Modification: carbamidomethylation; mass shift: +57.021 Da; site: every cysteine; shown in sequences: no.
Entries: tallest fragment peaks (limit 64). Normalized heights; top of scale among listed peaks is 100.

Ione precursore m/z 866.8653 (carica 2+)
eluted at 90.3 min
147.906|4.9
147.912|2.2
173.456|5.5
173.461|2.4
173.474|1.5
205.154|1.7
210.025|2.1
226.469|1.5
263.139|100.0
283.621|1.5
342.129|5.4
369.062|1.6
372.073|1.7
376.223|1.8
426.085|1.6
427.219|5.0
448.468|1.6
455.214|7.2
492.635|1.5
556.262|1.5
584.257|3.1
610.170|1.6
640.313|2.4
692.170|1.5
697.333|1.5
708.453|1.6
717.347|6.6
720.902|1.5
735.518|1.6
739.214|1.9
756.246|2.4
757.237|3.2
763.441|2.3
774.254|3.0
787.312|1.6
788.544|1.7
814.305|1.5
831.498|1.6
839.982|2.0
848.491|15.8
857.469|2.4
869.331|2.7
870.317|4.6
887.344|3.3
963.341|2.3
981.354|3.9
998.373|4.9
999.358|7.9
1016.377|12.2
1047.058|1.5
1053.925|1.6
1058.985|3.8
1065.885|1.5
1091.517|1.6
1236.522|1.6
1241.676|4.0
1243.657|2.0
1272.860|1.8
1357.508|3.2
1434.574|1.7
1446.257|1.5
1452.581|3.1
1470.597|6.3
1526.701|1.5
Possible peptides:
- EDDNGGGELEPEDIPF: 0.90
PTMs: none; Chemical formula: C73H105N17O32; Calculated monoisotopic mass: 1731.7112 Da; Precursor error: +2.8 ppm; Measured neutral mass: 1731.716 Da; Residues whose order the peaks leave open: E1-E8, P11-D13, P15-F16
Fragment matches:
147.906|4.9 ?
147.912|2.2 ?
173.456|5.5 ?
173.461|2.4 ?
173.474|1.5 ?
205.154|1.7 ?
210.025|2.1 ?
226.469|1.5 ?
263.139|100.0 y2+
283.621|1.5 ?
342.129|5.4 int(PED)
369.062|1.6 ?
372.073|1.7 ?
376.223|1.8 y3+
426.085|1.6 ?
427.219|5.0 ?
448.468|1.6 ?
455.214|7.2 int(PEDI)
492.635|1.5 ?
556.262|1.5 ?
584.257|3.1 ?
610.170|1.6 ?
640.313|2.4 ?
692.170|1.5 ?
697.333|1.5 ?
708.453|1.6 ?
717.347|6.6 y6+
720.902|1.5 ?
735.518|1.6 ?
739.214|1.9 ?
756.246|2.4 b8-H2O+
757.237|3.2 b8-NH3+
763.441|2.3 ?
774.254|3.0 b8+
787.312|1.6 ?
788.544|1.7 ?
814.305|1.5 ?
831.498|1.6 ?
839.982|2.0 ?
848.491|15.8 ?
857.469|2.4 ?
869.331|2.7 b9-H2O+
870.317|4.6 b9-NH3+
887.344|3.3 b9+
963.341|2.3 ?
981.354|3.9 ?
998.373|4.9 b10-H2O+
999.358|7.9 b10-NH3+
1016.377|12.2 b10+
1047.058|1.5 ?
1053.925|1.6 ?
1058.985|3.8 ?
1065.885|1.5 ?
1091.517|1.6 ?
1236.522|1.6 ?
1241.676|4.0 ?
1243.657|2.0 ?
1272.860|1.8 ?
1357.508|3.2 b13+
1434.574|1.7 ?
1446.257|1.5 ?
1452.581|3.1 b14-H2O+
1470.597|6.3 b14+
1526.701|1.5 ?

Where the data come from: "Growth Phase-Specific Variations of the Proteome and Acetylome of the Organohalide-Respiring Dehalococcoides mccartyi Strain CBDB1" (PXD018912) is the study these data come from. The sample originates from Dehalococcoides mccartyi CBDB1. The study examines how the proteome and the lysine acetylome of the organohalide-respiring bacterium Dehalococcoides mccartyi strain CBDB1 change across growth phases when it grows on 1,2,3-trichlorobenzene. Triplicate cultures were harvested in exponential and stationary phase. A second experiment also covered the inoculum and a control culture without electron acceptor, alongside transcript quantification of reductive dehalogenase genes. Urea lysis with freeze/thaw and sonication, DTT/IAA, trypsin digestion, C18 desalting; acetyl-lysine peptides enriched with PTMScan antibody beads; nanoLC C18 100 min gradient, Orbitrap Fusion or Q Exactive HF, HCD data-dependent acquisition. The digestion used trypsin.